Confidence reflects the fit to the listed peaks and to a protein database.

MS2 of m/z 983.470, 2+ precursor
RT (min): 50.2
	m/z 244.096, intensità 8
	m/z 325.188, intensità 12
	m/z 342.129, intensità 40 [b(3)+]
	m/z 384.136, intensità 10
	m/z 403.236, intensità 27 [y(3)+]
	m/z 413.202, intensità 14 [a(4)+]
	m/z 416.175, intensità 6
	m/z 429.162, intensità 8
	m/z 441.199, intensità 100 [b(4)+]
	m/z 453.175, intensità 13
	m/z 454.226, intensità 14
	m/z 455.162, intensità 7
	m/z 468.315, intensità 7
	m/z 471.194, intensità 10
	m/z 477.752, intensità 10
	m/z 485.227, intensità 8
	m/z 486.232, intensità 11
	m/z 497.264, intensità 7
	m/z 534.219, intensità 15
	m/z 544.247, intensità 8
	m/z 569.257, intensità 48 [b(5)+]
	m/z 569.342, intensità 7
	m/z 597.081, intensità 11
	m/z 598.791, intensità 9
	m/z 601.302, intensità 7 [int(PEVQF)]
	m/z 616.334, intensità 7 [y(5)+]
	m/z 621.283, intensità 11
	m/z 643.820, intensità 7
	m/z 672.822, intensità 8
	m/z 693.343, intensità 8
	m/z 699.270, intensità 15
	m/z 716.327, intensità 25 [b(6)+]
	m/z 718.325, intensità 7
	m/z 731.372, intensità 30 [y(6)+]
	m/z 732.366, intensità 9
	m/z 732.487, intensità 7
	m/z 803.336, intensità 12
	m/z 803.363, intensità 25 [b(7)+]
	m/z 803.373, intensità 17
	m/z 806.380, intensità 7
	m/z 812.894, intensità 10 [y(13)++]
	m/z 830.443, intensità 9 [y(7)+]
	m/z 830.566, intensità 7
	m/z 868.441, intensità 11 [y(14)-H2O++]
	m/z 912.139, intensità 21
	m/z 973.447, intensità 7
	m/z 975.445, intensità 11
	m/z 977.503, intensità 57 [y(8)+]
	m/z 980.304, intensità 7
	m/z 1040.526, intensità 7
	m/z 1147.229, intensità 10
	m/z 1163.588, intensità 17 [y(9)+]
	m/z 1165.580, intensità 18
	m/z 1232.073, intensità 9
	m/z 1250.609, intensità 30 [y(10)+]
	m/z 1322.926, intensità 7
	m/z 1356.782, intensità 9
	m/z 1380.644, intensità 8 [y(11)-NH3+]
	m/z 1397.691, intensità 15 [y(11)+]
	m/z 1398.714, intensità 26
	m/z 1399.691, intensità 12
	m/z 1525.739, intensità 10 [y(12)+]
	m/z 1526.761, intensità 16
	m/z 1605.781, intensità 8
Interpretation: DPEVQFSWFVDNVEVR (99%)
PTMs: none
Explained intensity: 51%
Backbone bonds with an ion: 10 of 15
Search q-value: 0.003
Observed mass: 1964.925 Da
Residues whose order the peaks leave open: D1-E3, N12-V13, E14-R16

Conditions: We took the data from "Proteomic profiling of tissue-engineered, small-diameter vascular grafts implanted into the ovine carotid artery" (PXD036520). The analysed material came from Ovis aries. Proteomic profiling of biodegradable small-diameter tissue-engineered vascular grafts explanted from the sheep carotid artery after long-term implantation, to find molecular signatures of graft remodelling or failure. Grafts are compared with intact contralateral carotid arteries from the same animals. The proteins had been digested by trypsin. The spectra were recorded on timsTOF Pro.